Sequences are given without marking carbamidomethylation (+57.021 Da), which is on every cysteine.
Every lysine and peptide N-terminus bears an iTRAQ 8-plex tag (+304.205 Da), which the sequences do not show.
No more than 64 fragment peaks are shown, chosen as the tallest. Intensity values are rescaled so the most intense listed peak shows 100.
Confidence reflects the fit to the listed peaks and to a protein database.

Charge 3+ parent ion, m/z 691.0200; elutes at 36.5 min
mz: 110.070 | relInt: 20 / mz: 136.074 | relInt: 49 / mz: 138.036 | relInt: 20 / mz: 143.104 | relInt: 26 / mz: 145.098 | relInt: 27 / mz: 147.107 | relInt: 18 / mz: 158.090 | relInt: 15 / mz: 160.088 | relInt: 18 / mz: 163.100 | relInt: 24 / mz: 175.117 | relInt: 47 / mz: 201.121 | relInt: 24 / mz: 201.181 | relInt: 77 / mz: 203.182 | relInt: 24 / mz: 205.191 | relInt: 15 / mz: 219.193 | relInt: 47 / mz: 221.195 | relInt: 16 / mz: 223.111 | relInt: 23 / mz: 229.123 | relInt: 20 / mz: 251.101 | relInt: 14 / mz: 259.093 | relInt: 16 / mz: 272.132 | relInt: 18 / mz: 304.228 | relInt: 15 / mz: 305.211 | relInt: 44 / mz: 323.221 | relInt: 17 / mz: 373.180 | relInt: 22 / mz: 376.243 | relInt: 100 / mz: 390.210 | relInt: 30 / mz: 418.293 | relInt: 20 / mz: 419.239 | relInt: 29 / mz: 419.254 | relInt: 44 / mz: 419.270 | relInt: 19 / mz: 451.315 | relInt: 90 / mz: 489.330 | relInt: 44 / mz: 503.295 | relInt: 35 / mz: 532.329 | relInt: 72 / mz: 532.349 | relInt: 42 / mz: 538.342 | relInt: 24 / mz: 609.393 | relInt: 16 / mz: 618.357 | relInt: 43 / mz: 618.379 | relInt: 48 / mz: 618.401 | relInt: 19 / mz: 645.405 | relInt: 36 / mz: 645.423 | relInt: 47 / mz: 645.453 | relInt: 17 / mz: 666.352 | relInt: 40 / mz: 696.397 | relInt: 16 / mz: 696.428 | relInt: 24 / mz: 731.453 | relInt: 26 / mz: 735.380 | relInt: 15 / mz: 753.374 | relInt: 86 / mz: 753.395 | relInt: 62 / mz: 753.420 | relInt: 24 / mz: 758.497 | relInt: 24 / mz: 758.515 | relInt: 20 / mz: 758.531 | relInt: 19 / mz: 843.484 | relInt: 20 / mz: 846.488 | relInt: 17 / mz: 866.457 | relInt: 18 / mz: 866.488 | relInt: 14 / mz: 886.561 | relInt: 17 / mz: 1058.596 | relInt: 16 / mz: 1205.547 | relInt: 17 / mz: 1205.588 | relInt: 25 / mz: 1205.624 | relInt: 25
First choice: ALELDDEDISYLTNR
Chance of being right: 99%
Mods: only the fixed ones
Chemical formula: C82[13C]7H143N22[15N]O33
Monoisotopic mass: 2070.0424 Da
Error: -2.0 ppm
Bonds covered: 11 of 14
Residues the ladder does not order: D6-D8, T13-N14
Peak annotations: [(376.24, "b_1"), (753.40, "y_6"), (136.07, "Y immonium"), (618.38, "b_3"), (175.12, "y_1"), (489.33, "b_2"), (305.21, "intact tag"), (666.35, "y_5"), (503.30, "y_4"), (390.21, "y_3"), (731.45, "b_4"), (1205.59, "b_8"), (373.18, "y_3-NH3"), (272.13, "y_2-NH3"), (846.49, "b_5"), (158.09, "y_1-NH3"), (735.38, "y_6-H2O"), (866.49, "y_7")]

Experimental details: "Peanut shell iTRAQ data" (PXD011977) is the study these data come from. Source organism: Arachis hypogaea. Sample conditions: run type: fraction series; material: shell; extract: high-pH reversed-phase peptide fraction; itraq channels: mixed treatment conditions. Proteolytic enzyme: trypsin. What were the spectra measured on? TripleTOF 5600.